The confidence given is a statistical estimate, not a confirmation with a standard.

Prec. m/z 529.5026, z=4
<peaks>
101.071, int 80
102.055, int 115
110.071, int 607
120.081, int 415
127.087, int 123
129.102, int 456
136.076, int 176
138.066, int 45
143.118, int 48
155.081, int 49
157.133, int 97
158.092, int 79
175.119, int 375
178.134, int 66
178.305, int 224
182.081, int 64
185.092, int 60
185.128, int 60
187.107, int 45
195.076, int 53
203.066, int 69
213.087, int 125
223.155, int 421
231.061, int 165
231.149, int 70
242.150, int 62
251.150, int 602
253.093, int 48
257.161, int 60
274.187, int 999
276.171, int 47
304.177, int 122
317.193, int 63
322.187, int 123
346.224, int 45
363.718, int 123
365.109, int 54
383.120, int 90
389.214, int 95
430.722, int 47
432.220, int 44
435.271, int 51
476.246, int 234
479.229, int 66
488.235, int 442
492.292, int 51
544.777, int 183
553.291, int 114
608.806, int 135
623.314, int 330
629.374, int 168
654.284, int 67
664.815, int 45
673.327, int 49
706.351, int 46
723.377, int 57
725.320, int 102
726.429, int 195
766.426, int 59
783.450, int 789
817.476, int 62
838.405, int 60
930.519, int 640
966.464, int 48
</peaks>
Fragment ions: {"175.12": "y1", "274.19": "y2", "389.21": "y3", "476.25": "y4", "623.31": "y5", "251.15": "b2", "322.19": "b3", "435.27": "b4", "492.29": "b5", "723.38": "b8", "430.72": "b9^2+", "488.24": "b10^2+", "544.78": "b11^2+", "608.81": "b12^2+", "673.33": "b13^2+", "158.09": "y1-NH3", "257.16": "y2-NH3", "706.35": "y6-CH4SO", "304.18": "b3-H2O", "479.23": "b10-H2O^2+", "664.82": "b13-NH3^2+", "223.16": "a2", "157.13": "int. LA-CO", "185.13": "int. LA", "203.07": "int. SD", "242.15": "int. LQ", "253.09": "int. HD", "101.07": "immonium Q", "102.06": "immonium E", "110.07": "immonium H", "120.08": "immonium F"}
Assignment: HLALGSGSHDLQEM(ox)FSDVR
Est. probability: 0.99
Mods: oxidation on M14 | Molecular formula: C89H139N27O31S | Calculated monoisotopic mass: 2113.9851 Da | Intensity explained: 58% | Bond coverage: 15 of 18 | Protein's organism: Scylla paramamosain | Precursor neutral mass: 2113.981 Da | Order not fixed by the main ion series: H1-L2, S6-S8

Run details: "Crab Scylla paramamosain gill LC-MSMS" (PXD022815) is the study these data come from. The sample was prepared from Scylla paramamosain. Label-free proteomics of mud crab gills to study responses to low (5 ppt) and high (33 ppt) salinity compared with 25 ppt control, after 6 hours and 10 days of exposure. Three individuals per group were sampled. Proteins were digested with trypsin. The instrument was Orbitrap Fusion Lumos, and the fragmentation method was HCD.